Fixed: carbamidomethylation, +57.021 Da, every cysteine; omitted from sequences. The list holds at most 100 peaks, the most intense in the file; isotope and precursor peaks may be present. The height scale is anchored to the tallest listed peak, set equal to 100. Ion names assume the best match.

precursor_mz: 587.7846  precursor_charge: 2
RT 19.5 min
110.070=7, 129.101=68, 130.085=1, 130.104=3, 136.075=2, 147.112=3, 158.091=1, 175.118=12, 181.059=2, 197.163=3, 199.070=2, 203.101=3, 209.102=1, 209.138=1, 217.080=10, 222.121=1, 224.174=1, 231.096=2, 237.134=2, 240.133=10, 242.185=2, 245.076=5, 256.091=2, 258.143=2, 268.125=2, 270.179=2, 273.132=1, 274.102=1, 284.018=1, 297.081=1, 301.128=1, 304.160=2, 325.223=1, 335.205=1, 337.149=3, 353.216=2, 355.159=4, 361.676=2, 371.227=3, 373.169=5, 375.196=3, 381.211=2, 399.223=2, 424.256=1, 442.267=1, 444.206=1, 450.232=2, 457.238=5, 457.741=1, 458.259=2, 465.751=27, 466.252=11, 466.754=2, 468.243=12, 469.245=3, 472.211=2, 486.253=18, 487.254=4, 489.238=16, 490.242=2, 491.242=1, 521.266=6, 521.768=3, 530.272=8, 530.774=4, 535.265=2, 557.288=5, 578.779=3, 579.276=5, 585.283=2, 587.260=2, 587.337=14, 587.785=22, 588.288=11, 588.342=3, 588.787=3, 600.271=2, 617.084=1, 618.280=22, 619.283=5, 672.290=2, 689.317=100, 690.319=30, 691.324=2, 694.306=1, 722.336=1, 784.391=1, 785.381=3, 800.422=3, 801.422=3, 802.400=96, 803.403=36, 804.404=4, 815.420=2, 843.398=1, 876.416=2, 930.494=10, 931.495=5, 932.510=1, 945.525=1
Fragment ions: 689.317 -> y6, 802.400 -> y7, 803.403 -> y7 13C, 690.319 -> y6 13C, 465.751 -> y8 2+, 587.785 -> precursor 2+, 618.280 -> y5, 486.253 -> b4, 489.238 -> y4, 175.118 -> y1, 468.243 -> b4-H2O, 466.252 -> y8 2+ 13C, 588.288 -> precursor 2+ 13C, 240.133 -> int. EK-H2O, 217.080 -> a2, 930.494 -> y8, 530.272 -> y9 2+, 521.266 -> y9-H2O 2+, 373.169 -> b3, 931.495 -> y8 13C, 457.238 -> y8-NH3 2+, 579.276 -> precursor-NH3 2+, 245.076 -> b2, 619.283 -> y5 13C, 557.288 -> b5, 355.159 -> b3-H2O, 530.774 -> y9 2+ 13C, 804.404 -> y7 13C2, 487.254 -> b4 13C, 371.227 -> int. EKL, 578.779 -> precursor-H2O 2+, 469.245 -> b4-H2O 13C, 588.787 -> precursor 2+ 13C2, 375.196 -> y3, 785.381 -> y7-NH3, 521.768 -> y9-H2O 2+ 13C, 353.216 -> int. EKL-H2O, 691.324 -> y6 13C2, 258.143 -> int. EK, 472.211 -> y4-NH3, 466.754 -> y8 2+ 13C2, 600.271 -> y5-H2O, 490.242 -> y4 13C, 242.185 -> int. KL, 672.290 -> y6-NH3, 458.259 -> a4, 304.160 -> y2, 784.391 -> y7-H2O, 158.091 -> y1-NH3, 457.741 -> y8-NH3 2+ 13C, 301.128 -> y5-NH3 2+, 491.242 -> y4 13C2
Hits: {"DEKLAENAER": 0.99}
Modifications: none
Chemical formula: C47H79N15O20
Calculated monoisotopic mass: 1173.5626 Da
Error: -6.7 ppm
Cleavages seen: 9 of 9
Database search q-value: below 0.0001
Taxon: Flavobacterium johnsoniae
Neutral mass: 1173.555 Da

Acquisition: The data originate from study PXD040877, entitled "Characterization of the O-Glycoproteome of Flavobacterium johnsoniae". The biological material was derived from Flavobacterium johnsoniae UW101. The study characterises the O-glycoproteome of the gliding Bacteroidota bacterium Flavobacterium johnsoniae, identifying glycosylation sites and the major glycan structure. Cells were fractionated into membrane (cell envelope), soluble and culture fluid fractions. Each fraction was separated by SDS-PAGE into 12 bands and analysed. The sample: strain: UW101; material: soluble fraction; extract: SDS-PAGE gel bands, trypsin digest. Proteins were cut into peptides with trypsin. Acquisition was done on Orbitrap Fusion Lumos.